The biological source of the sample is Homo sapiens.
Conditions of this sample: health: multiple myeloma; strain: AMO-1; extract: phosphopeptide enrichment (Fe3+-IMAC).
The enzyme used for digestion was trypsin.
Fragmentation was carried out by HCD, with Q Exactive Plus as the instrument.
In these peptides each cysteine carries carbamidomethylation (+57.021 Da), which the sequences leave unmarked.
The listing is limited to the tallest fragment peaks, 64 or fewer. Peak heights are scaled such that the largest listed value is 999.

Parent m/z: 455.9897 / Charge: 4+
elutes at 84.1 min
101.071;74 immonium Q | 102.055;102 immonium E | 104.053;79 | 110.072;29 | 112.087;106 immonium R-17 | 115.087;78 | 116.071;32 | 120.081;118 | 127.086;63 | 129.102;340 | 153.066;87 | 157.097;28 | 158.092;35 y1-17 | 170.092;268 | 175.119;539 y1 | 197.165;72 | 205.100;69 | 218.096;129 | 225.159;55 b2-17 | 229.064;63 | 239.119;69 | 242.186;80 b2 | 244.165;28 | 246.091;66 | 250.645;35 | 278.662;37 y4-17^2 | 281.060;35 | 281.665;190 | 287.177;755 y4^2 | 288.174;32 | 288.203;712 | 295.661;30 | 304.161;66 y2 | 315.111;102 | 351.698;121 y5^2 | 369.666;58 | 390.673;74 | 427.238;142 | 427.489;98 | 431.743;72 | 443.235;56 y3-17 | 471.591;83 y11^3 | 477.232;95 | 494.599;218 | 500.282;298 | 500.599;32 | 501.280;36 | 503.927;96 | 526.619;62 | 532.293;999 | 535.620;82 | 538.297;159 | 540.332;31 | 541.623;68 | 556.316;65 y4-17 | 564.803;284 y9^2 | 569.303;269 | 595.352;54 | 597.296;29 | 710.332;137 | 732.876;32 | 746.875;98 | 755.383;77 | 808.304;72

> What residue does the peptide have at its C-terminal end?
R, that is, arginine.

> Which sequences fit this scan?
{"KLS[Phospho]QRPTVEELRER": "confident, 98%"}